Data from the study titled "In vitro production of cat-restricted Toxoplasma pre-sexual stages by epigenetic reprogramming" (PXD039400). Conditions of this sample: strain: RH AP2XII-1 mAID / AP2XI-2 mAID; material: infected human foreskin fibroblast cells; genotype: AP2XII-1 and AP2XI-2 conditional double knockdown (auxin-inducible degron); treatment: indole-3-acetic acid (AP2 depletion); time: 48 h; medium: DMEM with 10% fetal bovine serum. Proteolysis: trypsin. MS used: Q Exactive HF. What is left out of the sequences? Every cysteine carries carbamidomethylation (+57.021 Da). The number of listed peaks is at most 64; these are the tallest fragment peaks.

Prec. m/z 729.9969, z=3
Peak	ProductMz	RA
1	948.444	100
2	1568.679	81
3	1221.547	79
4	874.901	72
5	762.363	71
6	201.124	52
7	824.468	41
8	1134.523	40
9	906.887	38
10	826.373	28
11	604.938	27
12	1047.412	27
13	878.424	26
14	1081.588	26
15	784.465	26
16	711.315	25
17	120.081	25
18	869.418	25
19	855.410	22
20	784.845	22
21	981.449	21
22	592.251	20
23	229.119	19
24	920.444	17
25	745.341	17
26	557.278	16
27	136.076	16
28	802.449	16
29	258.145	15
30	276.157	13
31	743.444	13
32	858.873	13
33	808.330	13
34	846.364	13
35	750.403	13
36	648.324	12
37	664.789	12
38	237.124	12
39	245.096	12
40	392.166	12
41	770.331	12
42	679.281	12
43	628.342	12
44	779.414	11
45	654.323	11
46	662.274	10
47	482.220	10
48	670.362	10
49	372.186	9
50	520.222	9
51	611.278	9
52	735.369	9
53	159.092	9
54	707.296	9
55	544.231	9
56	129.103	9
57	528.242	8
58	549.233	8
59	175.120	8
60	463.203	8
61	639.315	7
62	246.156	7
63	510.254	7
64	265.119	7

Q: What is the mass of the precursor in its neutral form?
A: 2186.969 Da. Working: subtract the proton mass 1.00728 from the m/z, then multiply by 3.

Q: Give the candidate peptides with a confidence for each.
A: DIFPM[Oxidation]FAESWWNKEDEK 0.99

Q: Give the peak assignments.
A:
m/z 276.157: y2
m/z 520.222: y4
m/z 648.324: y5
m/z 762.363: y6
m/z 948.444: y7
m/z 1134.523: y8
m/z 1221.547: y9
m/z 611.278: y9^2
m/z 711.315: y11^2
m/z 1568.679: y12
m/z 784.845: y12^2
m/z 906.887: y14^2
m/z 229.119: b2
m/z 129.103: y1-H2O
m/z 258.145: y2-H2O
m/z 745.341: y6-NH3
m/z 874.901: y14-CH4SO^2
m/z 826.373: b13-NH3^2
m/z 201.124: a2
m/z 245.096: internal PM[Oxidation]
m/z 372.186: internal NKE
m/z 120.081: immonium F
m/z 159.092: immonium W

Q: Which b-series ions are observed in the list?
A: b2.